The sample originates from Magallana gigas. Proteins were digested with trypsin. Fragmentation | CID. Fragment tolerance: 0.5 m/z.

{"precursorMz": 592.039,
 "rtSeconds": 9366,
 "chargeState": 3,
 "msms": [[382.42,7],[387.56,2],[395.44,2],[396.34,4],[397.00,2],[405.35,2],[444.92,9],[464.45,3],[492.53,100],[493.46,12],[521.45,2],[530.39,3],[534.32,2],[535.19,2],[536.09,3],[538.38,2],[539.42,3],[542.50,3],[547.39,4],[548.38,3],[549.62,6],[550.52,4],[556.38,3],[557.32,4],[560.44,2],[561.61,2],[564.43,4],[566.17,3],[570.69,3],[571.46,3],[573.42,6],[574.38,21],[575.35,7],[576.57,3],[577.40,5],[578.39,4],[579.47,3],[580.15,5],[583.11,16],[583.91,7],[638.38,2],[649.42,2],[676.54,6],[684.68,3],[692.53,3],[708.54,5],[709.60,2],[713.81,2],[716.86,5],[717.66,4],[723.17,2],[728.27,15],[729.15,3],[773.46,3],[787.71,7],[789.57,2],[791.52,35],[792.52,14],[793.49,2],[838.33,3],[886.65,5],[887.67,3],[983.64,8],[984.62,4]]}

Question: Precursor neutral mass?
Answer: 1773.095 Da, from (m/z − 1.00728) × 3.

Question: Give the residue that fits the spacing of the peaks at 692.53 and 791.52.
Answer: With a residue mass of 99.07, valine (V) matches the gap of 98.99.

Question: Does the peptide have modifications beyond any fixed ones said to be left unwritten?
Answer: None to report.

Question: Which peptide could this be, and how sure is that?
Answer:
1. VTQLHIVPPIVLFLGK (99%)

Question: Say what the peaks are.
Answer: b8(2+) 444.92, y9(2+) 492.53, y5 577.40, y6 676.54, b6 692.53, b7-H2O 773.46, y7 789.57, b7 791.52, b7 M+1 792.52, y8 886.65, y8 M+1 887.67, y9 983.64, y9 M+1 984.62